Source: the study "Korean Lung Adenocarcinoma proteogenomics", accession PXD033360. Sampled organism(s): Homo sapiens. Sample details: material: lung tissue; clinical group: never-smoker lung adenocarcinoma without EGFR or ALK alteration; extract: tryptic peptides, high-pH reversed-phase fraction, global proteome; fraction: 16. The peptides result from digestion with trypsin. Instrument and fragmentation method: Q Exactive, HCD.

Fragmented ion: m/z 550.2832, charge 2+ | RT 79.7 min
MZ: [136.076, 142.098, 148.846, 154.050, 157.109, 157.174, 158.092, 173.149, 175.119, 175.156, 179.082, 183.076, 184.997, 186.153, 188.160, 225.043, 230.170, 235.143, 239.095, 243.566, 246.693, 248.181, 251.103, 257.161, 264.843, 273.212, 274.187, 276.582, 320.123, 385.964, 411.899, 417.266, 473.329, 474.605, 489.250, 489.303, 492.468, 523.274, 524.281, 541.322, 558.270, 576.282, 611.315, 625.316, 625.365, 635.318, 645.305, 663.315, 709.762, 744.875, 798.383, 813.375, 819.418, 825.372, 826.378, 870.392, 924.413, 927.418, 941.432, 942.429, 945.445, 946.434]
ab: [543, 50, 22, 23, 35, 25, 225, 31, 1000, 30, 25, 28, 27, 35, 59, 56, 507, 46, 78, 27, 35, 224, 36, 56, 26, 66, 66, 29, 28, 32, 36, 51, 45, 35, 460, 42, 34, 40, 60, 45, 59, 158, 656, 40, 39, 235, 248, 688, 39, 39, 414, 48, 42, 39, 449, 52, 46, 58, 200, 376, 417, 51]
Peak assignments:
  175.119 y1 +R
  274.187 y2 +V
  524.281 y4 +SY
  611.315 y5 +S
  813.375 y7 +SD
  489.250 b3 +(+229.16)-GSD
  576.282 b4 +S
  663.315 b5 +S
  826.378 b6 +Y
  157.109 y1-H2O
  158.092 y1-NH3
  257.161 y2-NH3
  558.270 b4-H2O
  645.305 b5-H2O
  635.318 a5
  798.383 a6
  251.103 internal-SY
  136.076 Imm-Y
  230.170 tag ion
Suggested sequence: (+229.16)-GSDSSYVR (confidence 0.99)
Mods: a TMT 6/10/11-plex tag on the N-terminus | Elemental formula: C43[13C]4H75N12[15N]O17 | Precursor error: +0.9 ppm | Cleavages seen: 6 of 7 | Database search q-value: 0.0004 | Protein's organism: Homo sapiens | Order not fixed by the main ion series: S2-D3